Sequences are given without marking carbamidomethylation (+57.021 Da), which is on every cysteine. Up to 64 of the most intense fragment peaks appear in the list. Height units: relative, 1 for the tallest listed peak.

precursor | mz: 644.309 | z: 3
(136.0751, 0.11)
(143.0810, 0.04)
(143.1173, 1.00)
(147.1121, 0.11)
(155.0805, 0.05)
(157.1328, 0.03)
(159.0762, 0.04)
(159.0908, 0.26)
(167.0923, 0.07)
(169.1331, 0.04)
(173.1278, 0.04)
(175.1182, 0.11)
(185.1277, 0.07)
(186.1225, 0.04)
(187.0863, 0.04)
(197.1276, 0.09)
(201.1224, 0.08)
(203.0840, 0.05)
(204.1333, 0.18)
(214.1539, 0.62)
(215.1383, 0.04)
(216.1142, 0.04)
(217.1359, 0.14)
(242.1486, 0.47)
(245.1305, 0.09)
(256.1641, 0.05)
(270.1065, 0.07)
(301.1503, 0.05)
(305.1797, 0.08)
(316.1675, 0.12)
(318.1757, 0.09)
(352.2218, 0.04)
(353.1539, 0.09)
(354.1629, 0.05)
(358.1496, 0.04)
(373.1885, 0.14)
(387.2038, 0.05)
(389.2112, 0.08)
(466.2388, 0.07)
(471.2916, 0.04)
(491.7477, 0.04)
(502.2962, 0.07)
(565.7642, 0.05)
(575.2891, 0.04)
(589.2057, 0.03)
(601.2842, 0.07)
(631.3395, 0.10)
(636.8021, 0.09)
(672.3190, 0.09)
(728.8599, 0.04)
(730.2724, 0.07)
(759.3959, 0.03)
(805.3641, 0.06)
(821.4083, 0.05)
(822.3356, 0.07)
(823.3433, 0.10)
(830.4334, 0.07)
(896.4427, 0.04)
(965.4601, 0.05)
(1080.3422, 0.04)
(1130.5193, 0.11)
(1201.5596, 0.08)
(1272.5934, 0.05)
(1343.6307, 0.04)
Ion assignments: 147.1121 (y1 +K) | 204.1333 (y2 +G) | 305.1797 (y3 +T) | 822.3356 (y8) | 353.1539 (b3 +TNH) | 466.2388 (b4 +I) | 186.1225 (y2-H2O) | 575.2891 (b11-NH3(2+)) | 159.0908 (imm W)
Ranking:
1) TNHIVSITGWGTDEDTGK (confidence 90%)
Mods: none
Formula: C82H127N23O31
Share of listed intensity explained: 15%
Protein's organism: Phaeodactylum tricornutum
Measured neutral mass: 1929.905 Da

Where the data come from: The sample was taken from Phaeodactylum tricornutum. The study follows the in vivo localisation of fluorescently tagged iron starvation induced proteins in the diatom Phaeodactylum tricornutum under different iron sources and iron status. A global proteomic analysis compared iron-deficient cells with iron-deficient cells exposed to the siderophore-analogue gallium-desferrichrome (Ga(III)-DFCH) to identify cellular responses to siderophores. Sample details: material: cells. Protease used: trypsin. Spectra from Q Exactive Plus.